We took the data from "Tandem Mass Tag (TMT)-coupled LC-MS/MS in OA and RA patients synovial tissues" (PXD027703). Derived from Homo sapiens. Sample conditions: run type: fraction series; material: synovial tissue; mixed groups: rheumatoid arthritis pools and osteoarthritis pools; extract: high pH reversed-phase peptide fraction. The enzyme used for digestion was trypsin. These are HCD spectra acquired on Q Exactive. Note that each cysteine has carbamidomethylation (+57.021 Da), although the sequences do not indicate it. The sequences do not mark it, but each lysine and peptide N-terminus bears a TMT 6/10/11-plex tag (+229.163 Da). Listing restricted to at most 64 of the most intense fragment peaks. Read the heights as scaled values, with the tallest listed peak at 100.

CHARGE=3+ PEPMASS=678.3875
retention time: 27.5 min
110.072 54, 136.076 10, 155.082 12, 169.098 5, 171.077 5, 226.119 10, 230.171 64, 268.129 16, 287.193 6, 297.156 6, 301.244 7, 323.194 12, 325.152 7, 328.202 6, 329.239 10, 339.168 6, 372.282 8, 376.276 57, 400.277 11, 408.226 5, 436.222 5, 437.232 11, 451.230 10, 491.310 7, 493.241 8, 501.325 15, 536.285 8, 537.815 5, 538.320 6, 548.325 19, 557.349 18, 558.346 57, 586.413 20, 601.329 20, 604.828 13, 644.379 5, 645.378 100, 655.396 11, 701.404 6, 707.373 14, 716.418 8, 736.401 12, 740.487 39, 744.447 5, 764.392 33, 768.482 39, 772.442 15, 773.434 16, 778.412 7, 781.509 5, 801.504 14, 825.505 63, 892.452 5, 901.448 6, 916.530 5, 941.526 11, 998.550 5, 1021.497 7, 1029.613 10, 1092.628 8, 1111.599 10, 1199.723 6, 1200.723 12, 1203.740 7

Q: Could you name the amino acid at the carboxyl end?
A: Lysine, symbol K.

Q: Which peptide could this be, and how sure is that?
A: GLTGPIGPP[Oxidation]GPAGAPGDK
Conf.: highly likely, 90%

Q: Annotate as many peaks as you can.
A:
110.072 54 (none), 136.076 10 (none), 155.082 12 (int. GP), 169.098 5 (int. PA), 171.077 5 (int. P[Oxidation]G), 226.119 10 (int. GPA), 230.171 64 (cleaved tag), 268.129 16 (int. GPP[Oxidation]), 287.193 6 (b1), 297.156 6 (int. PAGA), 301.244 7 (none), 323.194 12 (y4²⁺), 325.152 7 (int. GPP[Oxidation]G), 328.202 6 (none), 329.239 10 (none), 339.168 6 (int. P[Oxidation]GPA), 372.282 8 (a2), 376.276 57 (y1), 400.277 11 (b2), 408.226 5 (none), 436.222 5 (int. PP[Oxidation]GPA), 437.232 11 (none), 451.230 10 (int. PAGAPG), 491.310 7 (none), 493.241 8 (int. PP[Oxidation]GPAG), 501.325 15 (b3), 536.285 8 (none), 537.815 5 (none), 538.320 6 (none), 548.325 19 (y3), 557.349 18 (none), 558.346 57 (b4), 586.413 20 (none), 601.329 20 (none), 604.828 13 (y11²⁺), 644.379 5 (none), 645.378 100 (y4), 655.396 11 (b5), 701.404 6 (none), 707.373 14 (none), 716.418 8 (y5), 736.401 12 (none), 740.487 39 (a6), 744.447 5 (none), 764.392 33 (none), 768.482 39 (b6), 772.442 15 (none), 773.434 16 (y6), 778.412 7 (none), 781.509 5 (none), 801.504 14 (none), 825.505 63 (b7), 892.452 5 (none), 901.448 6 (none), 916.530 5 (none), 941.526 11 (y8), 998.550 5 (y9), 1021.497 7 (none), 1029.613 10 (none), 1092.628 8 (b10), 1111.599 10 (y10), 1199.723 6 (none), 1200.723 12 (none), 1203.740 7 (none)

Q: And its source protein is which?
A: Collagen alpha-1(I) chain (COL1A1, P02452), residues 764 to 781.